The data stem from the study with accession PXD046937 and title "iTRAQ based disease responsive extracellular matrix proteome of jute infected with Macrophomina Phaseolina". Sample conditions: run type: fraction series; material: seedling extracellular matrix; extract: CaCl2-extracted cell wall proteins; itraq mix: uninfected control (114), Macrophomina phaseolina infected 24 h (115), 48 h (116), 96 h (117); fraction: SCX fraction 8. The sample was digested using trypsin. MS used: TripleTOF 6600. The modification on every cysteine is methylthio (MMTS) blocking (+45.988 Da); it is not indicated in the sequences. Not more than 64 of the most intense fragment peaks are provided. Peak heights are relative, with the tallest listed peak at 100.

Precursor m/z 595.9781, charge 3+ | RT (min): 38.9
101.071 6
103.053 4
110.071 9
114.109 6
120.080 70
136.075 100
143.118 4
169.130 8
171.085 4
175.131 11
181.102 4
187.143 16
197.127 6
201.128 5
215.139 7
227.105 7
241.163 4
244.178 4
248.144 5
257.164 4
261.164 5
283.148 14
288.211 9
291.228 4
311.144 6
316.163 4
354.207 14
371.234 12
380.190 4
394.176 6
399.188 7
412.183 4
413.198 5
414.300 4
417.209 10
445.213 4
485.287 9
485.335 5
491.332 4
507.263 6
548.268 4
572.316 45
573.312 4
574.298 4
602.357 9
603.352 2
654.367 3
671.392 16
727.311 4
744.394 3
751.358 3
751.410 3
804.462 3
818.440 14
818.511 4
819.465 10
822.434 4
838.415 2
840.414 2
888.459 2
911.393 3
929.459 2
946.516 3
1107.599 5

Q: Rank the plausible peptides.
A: FYTLSDLQFVSNPVR
Conf.: confident, 99%

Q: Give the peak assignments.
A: 371.234 -> y3, 485.287 -> y4, 572.316 -> y5, 671.392 -> y6, 818.440 -> y7, 946.516 -> y8, 311.144 -> b2, 412.183 -> b3, 727.311 -> b6, 840.414 -> b7, 257.164 -> y2-NH3, 354.207 -> y3-NH3, 654.367 -> y6-NH3, 929.459 -> y8-NH3, 394.176 -> b3-H2O, 507.263 -> b4-H2O, 822.434 -> b7-H2O, 283.148 -> a2, 187.143 -> internal TL-CO, 197.127 -> internal PV, 201.128 -> internal LS, 215.139 -> internal TL, 101.071 -> Imm-Q, 120.080 -> Imm-F, 136.075 -> Imm-Y, 573.312 -> y5 isotope